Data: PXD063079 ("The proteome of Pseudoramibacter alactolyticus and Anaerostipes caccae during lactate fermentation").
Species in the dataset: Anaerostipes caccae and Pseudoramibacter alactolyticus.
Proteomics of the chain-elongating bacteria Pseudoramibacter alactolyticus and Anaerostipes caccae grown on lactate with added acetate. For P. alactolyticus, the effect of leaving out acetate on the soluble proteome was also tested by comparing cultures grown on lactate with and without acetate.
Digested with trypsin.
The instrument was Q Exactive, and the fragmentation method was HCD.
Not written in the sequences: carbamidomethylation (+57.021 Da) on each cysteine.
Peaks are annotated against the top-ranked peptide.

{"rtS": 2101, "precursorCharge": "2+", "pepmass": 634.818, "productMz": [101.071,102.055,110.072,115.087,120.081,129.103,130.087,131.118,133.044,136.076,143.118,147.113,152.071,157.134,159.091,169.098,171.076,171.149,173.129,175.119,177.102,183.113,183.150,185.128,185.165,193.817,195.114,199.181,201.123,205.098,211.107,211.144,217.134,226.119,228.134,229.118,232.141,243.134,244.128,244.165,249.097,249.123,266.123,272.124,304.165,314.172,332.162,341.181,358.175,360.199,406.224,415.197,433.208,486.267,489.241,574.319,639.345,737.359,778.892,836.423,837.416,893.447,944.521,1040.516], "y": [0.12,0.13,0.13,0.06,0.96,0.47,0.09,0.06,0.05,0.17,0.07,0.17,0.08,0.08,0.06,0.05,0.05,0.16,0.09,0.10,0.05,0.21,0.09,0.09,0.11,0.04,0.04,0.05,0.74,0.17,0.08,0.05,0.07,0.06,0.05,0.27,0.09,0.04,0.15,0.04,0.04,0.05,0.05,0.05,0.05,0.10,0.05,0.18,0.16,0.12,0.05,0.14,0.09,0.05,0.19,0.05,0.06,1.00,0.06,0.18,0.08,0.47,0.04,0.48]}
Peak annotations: 737.359 (y6) | 120.081 (imm(F)) | 201.123 (a2) | 1040.516 (y9) | 893.447 (y8) | 229.118 (b2) | 489.241 (y4) | 836.423 (y7) | 205.098 (int(FG)) | 358.175 (b3-H2O) | 415.197 (b4-H2O) | 102.055 (a1) | 101.071 (imm(Q)) | 360.199 (y3) | 175.119 (y1) | 433.208 (b4) | 232.141 (y2) | 211.107 (b2-H2O) | 304.165 (int(VFG)) | 249.123 (int(TF)) | 177.102 (int(FG-CO))
Proposed sequence: EVFGVTFEQGR [very strong]
Modifications: none; Intensity explained: 60%; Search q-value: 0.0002; From protein: AICARFT/IMPCHase bienzyme (ANACAC_02685, B0MGH2); Position in protein: 180-190; Organism: Anaerostipes caccae